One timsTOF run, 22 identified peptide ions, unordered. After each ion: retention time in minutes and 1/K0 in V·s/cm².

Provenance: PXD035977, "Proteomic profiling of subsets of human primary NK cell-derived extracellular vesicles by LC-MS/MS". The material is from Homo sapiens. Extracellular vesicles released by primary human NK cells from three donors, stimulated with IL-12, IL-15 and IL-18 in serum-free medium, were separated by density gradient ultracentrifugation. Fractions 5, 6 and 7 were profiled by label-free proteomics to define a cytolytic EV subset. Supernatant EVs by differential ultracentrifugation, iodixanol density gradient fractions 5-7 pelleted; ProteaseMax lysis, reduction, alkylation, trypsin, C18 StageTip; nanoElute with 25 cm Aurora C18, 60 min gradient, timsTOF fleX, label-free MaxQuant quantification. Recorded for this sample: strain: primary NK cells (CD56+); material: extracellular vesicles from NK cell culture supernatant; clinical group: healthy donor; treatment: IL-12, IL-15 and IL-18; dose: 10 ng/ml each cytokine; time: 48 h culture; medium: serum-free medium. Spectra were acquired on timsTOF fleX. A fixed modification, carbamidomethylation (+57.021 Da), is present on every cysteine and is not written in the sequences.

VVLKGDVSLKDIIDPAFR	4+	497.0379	37.8	0.873
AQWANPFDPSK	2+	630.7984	27.8	0.927
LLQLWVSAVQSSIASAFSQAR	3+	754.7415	61.5	1.036
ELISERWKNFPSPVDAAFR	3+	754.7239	35.6	0.939
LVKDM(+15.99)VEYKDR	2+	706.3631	8.2	0.994
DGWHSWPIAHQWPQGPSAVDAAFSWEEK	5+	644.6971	47.0	0.934
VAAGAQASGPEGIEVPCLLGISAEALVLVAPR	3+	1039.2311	63.5	1.274
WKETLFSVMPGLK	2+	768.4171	37.1	1.056
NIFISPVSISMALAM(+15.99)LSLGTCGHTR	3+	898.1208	60.7	1.146
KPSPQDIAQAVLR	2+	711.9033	26.1	1.039
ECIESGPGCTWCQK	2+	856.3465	16.8	1.063
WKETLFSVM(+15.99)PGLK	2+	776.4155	29.2	1.061
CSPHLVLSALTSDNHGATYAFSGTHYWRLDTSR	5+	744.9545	34.4	0.981
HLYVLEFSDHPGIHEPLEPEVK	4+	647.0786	31.3	0.948
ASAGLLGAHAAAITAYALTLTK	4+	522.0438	44.7	0.859
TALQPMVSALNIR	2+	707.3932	34.7	1.016
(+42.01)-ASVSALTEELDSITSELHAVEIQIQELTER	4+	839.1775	65.7	1.055
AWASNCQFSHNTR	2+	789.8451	10.1	1.039
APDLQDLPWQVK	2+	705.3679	36.8	0.990
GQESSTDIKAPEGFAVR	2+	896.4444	19.9	1.126
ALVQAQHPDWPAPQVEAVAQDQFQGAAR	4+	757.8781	35.7	1.038
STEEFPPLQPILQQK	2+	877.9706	37.5	1.109